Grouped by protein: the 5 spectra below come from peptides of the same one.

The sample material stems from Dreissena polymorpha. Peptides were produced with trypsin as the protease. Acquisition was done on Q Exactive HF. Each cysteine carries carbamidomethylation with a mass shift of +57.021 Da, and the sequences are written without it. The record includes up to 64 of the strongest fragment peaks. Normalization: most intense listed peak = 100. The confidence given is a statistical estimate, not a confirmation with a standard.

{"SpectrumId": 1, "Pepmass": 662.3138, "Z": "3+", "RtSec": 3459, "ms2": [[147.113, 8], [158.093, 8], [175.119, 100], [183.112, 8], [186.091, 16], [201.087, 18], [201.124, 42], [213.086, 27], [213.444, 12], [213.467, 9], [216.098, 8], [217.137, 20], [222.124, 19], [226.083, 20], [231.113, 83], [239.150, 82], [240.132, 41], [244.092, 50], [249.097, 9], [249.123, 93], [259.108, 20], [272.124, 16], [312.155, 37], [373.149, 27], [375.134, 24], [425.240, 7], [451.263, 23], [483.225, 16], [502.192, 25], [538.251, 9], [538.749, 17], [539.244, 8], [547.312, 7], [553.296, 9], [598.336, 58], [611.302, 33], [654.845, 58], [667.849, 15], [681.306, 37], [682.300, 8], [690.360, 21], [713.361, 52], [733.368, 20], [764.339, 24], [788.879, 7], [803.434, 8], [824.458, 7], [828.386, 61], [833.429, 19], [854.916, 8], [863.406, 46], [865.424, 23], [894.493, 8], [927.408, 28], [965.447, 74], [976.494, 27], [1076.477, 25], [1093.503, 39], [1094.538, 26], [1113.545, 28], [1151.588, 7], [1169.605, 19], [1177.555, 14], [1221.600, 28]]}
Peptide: EFNEMIKQHDDFYLR
Reliability: high
Marked peaks: 158.093 = y1-NH3; 175.119 = y1; 216.098 = internal-NE-CO; 226.083 = internal-NE-H2O; 244.092 = internal-NE; 249.123 = a2; 259.108 = b2-H2O; 373.149 = b3-H2O; 375.134 = internal-NEM; 451.263 = y3; 483.225 = y7^2; 502.192 = b4-H2O; 538.251 = y8-H2O^2; 538.749 = y8-NH3^2; 598.336 = y4; 611.302 = y9^2; 667.849 = y10^2; 713.361 = y5; 733.368 = y11^2; 764.339 = b6; 788.879 = y12-H2O^2; 828.386 = y6; 854.916 = y13^2; 965.447 = y7; 1076.477 = y8-NH3; 1093.503 = y8; 1221.600 = y9

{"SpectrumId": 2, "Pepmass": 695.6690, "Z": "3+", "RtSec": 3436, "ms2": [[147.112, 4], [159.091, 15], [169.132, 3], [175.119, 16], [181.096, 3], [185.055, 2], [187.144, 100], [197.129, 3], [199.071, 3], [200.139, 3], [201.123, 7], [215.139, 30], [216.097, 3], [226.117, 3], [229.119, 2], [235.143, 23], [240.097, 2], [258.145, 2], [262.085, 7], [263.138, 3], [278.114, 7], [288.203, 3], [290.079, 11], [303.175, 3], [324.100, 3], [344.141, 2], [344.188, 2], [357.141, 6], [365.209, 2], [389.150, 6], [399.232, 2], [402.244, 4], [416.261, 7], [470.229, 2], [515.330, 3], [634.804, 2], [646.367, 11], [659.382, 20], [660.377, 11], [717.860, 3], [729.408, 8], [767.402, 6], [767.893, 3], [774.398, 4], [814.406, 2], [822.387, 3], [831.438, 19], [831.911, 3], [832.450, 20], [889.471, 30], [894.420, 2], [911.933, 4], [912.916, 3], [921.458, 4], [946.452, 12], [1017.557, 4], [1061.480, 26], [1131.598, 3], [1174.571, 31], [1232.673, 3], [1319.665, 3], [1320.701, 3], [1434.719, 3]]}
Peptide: VYCEVDSTNKGWMVIQR
Reliability: high
Marked peaks: 159.091 = imm(W); 175.119 = y1; 235.143 = a2; 263.138 = b2; 303.175 = y2; 389.150 = internal-CEV; 399.232 = y3-NH3; 416.261 = y3; 515.330 = y4; 646.367 = y5; 717.860 = y12^2; 767.402 = y13^2; 831.911 = y14^2; 832.450 = y6; 889.471 = y7; 911.933 = y15^2; 1017.557 = y8; 1131.598 = y9; 1232.673 = y10; 1319.665 = y11; 1434.719 = y12

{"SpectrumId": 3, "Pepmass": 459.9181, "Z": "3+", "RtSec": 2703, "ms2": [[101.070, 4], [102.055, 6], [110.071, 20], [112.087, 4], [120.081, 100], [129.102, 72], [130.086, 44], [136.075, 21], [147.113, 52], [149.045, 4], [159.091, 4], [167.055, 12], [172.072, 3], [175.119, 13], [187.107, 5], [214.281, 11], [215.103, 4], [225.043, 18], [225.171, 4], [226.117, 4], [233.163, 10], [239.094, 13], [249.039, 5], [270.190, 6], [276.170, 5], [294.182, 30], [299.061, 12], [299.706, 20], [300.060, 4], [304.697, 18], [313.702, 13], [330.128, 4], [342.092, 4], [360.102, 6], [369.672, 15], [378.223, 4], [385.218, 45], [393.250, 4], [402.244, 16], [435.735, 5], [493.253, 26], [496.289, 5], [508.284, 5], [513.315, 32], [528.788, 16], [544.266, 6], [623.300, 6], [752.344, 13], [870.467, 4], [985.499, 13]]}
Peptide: RLDKLEDDVFK
Reliability: high
Marked peaks: 102.055 = imm(E); 112.087 = imm(R-NH3); 120.081 = imm(F); 129.102 = y1-H2O; 130.086 = y1-NH3; 147.113 = y1; 187.107 = internal-DV-CO; 215.103 = internal-DV; 270.190 = b2; 276.170 = y2-H2O; 294.182 = y2; 304.697 = b5-H2O^2; 313.702 = b5^2; 330.128 = internal-DDV; 342.092 = internal-EDD-H2O; 360.102 = internal-EDD; 378.223 = b6^2; 385.218 = b3; 393.250 = y3; 435.735 = b7^2; 493.253 = b8^2; 496.289 = b4-NH3; 508.284 = y4; 513.315 = b4; 623.300 = y5; 752.344 = y6; 870.467 = b7; 985.499 = b8

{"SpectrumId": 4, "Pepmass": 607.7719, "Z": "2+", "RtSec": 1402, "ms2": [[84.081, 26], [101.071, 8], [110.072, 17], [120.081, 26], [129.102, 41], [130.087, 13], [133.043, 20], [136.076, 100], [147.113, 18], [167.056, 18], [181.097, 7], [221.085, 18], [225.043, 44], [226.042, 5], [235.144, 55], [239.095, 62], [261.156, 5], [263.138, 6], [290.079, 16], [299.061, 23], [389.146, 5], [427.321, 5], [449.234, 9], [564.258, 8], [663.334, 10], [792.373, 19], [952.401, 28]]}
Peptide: VYCEVDSTNK
Reliability: high
Marked peaks: 84.081 = imm(K-NH3); 129.102 = y1-H2O; 130.087 = y1-NH3; 133.043 = imm(C(cam)); 136.076 = imm(Y); 147.113 = y1; 235.144 = a2; 261.156 = y2; 263.138 = b2; 290.079 = internal-CE; 389.146 = internal-CEV; 449.234 = y4; 564.258 = y5; 663.334 = y6; 792.373 = y7; 952.401 = y8

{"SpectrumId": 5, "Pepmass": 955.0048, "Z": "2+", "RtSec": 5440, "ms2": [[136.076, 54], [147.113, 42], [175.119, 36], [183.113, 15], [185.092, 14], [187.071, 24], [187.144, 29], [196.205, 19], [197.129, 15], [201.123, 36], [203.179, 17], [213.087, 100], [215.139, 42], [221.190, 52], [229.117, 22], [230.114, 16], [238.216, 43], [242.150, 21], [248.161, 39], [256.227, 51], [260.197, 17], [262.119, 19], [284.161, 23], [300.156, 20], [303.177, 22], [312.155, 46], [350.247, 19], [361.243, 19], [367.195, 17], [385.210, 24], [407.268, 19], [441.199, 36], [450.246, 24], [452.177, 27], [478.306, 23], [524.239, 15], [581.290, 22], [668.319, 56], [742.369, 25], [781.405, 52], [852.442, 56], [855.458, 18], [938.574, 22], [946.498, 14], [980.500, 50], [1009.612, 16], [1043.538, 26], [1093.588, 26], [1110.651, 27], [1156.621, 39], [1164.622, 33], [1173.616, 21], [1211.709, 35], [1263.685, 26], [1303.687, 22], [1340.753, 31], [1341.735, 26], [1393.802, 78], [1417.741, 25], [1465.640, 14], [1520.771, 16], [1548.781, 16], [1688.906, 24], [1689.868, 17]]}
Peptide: DLIREDISTLFNMLTK
Reliability: high
Marked peaks: 147.113 = y1; 201.123 = a2; 229.117 = b2; 248.161 = y2; 361.243 = y3; 742.369 = b6; 855.458 = b7; 946.498 = parent-NH3^2; 1043.538 = b9; 1156.621 = b10; 1303.687 = b11; 1417.741 = b12; 1520.771 = a13; 1548.781 = b13

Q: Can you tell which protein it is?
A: Fibrinogen C-terminal domain-containing protein (DPMN_145830, A0A9D4IXW7).

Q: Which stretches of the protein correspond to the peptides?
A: RLDKLEDDVFK (4-14), DLIREDISTLFNMLTK (43-58), EFNEMIKQHDDFYLR (108-122), VYCEVDSTNK (299-308), VYCEVDSTNKGWMVIQR (299-315).

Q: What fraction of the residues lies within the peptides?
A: 12% (59 of 485 residues).